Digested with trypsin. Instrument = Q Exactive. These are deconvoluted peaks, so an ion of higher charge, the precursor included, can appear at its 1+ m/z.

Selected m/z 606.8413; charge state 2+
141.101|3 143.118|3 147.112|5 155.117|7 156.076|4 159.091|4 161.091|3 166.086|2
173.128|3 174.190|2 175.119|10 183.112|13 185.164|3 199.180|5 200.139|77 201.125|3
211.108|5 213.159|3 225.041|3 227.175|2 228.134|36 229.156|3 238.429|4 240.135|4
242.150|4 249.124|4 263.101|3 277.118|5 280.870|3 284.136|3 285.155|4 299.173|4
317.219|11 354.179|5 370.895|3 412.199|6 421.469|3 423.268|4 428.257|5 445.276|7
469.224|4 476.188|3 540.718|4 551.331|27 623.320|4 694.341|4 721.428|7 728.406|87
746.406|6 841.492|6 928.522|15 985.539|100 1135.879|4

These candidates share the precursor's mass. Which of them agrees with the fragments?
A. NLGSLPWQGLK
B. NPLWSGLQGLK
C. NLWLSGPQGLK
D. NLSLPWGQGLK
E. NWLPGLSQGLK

NLGSLPWQGLK, candidate A.

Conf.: secure
Ions assigned: 147.11 (y1), 159.09 (imm W), 173.13 (SL-CO internal), 183.11 (SL-H2O internal), 200.14 (a2), 201.13 (SL internal), 211.11 (b2-NH3), 228.13 (b2), 284.14 (PW internal), 285.16 (b3), 317.22 (y3), 354.18 (b4-H2O), 412.20 (PWQ internal), 445.28 (y4), 728.41 (y6), 841.49 (y7), 928.52 (y8), 985.54 (y9)